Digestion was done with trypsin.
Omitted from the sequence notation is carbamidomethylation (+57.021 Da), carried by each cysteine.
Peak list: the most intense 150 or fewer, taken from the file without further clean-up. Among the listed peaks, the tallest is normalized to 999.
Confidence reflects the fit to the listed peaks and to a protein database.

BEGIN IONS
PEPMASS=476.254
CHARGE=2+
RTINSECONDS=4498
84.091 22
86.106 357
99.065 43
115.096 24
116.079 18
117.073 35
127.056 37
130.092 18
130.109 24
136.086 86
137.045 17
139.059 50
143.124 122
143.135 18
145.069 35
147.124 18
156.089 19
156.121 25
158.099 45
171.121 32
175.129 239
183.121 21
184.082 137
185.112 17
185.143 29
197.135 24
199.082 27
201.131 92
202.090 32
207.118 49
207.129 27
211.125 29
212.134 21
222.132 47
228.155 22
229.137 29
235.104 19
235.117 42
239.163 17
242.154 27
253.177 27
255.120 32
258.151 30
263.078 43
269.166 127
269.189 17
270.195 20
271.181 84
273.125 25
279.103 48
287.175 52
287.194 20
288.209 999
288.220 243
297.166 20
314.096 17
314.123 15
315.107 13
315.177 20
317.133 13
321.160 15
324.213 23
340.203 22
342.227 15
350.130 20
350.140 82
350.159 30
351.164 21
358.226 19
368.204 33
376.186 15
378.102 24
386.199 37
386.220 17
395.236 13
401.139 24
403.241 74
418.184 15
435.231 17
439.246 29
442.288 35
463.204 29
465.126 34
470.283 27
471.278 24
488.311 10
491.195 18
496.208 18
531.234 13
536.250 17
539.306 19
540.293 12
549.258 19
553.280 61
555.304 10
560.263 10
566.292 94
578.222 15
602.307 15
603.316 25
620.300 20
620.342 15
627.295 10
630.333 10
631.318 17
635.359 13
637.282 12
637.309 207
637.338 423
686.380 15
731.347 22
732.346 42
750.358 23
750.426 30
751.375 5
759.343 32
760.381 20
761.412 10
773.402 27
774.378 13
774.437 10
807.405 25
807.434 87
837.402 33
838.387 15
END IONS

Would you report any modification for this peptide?
Negative.

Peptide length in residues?
9 amino acid residues.

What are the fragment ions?
288.21 y2 | 566.29 y4 | 637.34 y5 | 750.43 y6 | 807.43 y7 | 386.20 b5 | 549.26 b6 | 271.18 y2-NH3 | 620.30 y5-NH3

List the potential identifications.
GSGIAYDIR
Est. probability: 99%

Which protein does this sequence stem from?
NADH-quinone oxidoreductase subunit D (nuoD, A0A0J8JSC8, Helicobacter pylori), residues 239 to 247.

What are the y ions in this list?
y2, y4, y5, y6 and y7.